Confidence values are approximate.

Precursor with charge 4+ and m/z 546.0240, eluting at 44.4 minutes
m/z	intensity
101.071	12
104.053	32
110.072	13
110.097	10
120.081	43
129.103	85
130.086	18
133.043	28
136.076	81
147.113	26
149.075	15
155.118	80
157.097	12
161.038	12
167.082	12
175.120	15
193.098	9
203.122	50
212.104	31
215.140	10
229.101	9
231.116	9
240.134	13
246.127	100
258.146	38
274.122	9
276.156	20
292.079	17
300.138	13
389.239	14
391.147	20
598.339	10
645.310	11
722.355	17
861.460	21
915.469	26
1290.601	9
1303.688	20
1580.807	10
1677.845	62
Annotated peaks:
104.05  Imm-M
129.10  y1-H2O
130.09  y1-NH3
133.04  Imm-C(cam)
136.08  Imm-Y
147.11  y1
203.12  a2
231.12  b2
258.15  y2-H2O
276.16  y2
389.24  y3
391.15  b3
1303.69  y11
1580.81  y13
1677.85  y14
Call: VMC[Carbamidomethyl]IPNYSEGRDLEKIEK - high, 90%
Modifications: carbamidomethylation on C3 | Chemical formula: C93H153N25O31S2 | Calculated monoisotopic mass: 2180.0606 Da | Intensity explained: 49% | Cleavages seen: 8 of 17 | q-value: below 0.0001 | Precursor neutral mass: 2180.067 Da | Residues the ladder does not order: V1-M2, N6-Y7, S8-K15

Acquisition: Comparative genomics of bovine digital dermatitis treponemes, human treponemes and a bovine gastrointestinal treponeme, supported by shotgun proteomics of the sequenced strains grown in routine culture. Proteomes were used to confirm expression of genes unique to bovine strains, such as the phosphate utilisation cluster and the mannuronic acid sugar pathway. Sample details: material: cell pellet. Protease for the digest: trypsin. Instrument for these spectra: Q Exactive.